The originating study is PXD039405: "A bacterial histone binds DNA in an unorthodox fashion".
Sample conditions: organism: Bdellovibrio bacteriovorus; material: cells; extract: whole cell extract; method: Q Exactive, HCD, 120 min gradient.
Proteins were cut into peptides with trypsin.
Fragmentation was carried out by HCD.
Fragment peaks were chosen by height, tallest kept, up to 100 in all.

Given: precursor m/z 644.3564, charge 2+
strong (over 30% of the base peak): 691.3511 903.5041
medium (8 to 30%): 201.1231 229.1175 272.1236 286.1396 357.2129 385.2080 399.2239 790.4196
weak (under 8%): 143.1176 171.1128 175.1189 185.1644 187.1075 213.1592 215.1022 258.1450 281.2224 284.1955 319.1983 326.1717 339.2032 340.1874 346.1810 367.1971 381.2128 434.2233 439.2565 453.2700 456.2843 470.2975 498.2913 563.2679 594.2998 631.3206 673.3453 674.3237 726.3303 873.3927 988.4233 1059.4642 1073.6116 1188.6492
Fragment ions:
y1 +R 175.1189
y6 594.2998
y7 +P 691.3511
y7^2 346.1810
y8 +V 790.4196
y9 +L 903.5041
y11 +GI 1073.6116
b2 +VD 215.1022
b3 +G 272.1236
b4 +I 385.2080
b5 +L 498.2913
y7-H2O 673.3453
y7-NH3 674.3237
b4-H2O 367.1971
a2 187.1075
a4 357.2129
a5 470.2975
internal GI-CO 143.1176
internal GI 171.1128
internal LV-CO 185.1644
internal LV 213.1592
internal GIL 284.1955
internal DGI 286.1396
internal DGIL 399.2239
Best match: VDGILVPGGFGTR
Posterior probability: 0.99
Chemical formula: C58H94N16O17
Calculated mass: 1286.6983 Da
Precursor mass error: -0.0 ppm
Explained intensity: 78%
Backbone bonds with an ion: 7 of 12
Protein match: CTP synthase (pyrG, Q6MPP0)
Residues: 345-357
Organism: Bdellovibrio bacteriovorus
Residues the ladder does not order: V1-D2, G8-T12